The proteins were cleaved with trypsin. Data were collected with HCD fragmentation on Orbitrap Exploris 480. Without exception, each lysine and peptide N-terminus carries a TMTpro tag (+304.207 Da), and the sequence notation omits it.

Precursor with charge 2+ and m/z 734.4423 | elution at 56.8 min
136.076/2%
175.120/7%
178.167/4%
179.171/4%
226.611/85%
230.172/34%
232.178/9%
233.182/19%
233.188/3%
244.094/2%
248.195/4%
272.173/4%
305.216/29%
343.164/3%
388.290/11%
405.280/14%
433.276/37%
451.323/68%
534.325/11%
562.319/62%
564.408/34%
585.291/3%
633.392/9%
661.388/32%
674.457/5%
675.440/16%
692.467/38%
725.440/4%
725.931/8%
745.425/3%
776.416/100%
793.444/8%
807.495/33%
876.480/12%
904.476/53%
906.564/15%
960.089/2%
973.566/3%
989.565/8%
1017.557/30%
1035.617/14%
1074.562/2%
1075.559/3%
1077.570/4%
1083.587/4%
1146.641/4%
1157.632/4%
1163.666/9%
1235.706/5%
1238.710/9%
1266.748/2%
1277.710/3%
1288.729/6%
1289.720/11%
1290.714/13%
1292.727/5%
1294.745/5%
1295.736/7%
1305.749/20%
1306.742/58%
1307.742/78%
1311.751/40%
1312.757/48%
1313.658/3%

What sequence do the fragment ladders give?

The precursor ion (m/z 734.4423, charge 2+) has a neutral mass of 1466.870 Da.

Start at 19.018 (water plus a proton) and follow the y series from the C-terminus:
y1 451.323: +432.305 = K(+304.21)
y2 564.408: +113.085 = L/I
y3 692.467: +128.059 = Q
y4 807.495: +115.028 = D
y5 906.564: +99.069 = V
y6 1035.617: +129.053 = E
Going from the last y ion to the whole peptide (MH+): 432.26 = Q with the terminal +304.21

Series: b; read from: N-terminus; start: a proton (1.007):
b1 433.276: +432.269 = Q with the terminal +304.21
b2 562.319: +129.043 = E
b3 661.388: +99.069 = V
b4 776.416: +115.028 = D
b5 904.476: +128.060 = Q
b6 1017.557: +113.081 = L/I
End of the b ladder to MH+ - H2O: 432.31 = K(+304.21)

Matched peptide: QEVDQLK. Calculated mass: 1466.859 Da. Caveat: nothing in these steps tells L from I.

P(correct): 0.99
Ion assignments: b4 (776.416) | y1 (451.323) | b2 (562.319) | b5 (904.476) | y3 (692.467) | b1 (433.276) | y2 (564.408) | y4 (807.495) | b3 (661.388) | b6 (1017.557) | tag ion (305.216) | y3-NH3 (675.440) | y5 (906.564) | y6 (1035.617) | a1 (405.280) | a5 (876.480) | a2 (534.325) | a3 (633.392) | a6 (989.565) | precursor-NH3(2+) (725.931) | y3-H2O (674.457) | precursor-H2O(2+) (725.440) | internal VDQ (343.164) | internal DQ (244.094)